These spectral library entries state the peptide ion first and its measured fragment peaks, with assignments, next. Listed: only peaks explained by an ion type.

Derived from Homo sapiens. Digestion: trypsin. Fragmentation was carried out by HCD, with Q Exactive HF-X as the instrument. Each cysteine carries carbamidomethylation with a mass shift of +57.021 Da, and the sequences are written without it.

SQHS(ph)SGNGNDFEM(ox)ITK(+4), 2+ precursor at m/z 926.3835
-----
  234.175 | 13 y2-18
  252.186 | 74 y2
  335.146 | 39 b3-18
  353.158 | 53 b3
  365.271 | 29 y3
  422.180 | 37 b4-98
  448.308 | 16 y4-64
  509.209 | 23 b5-98
  512.306 | 26 y4
  724.419 | 13 y6-64
  769.848 | 89 y14-98^2
  778.256 | 15 b7
  786.834 | 29 y14-64^2
  788.426 | 23 y6
  810.328 | 16 y14-17^2
  818.841 | 49 y14^2
  877.391 | 100 p-98^2
  894.381 | 31 p-64^2
  917.868 | 28 p-17^2
  966.371 | 15 b10-98
  1074.511 | 22 y9
  1245.573 | 27 y11
  1268.604 | 16 y12-64
  1332.605 | 23 y12
  1401.642 | 23 y13-98
-----
Chance of being right: 95%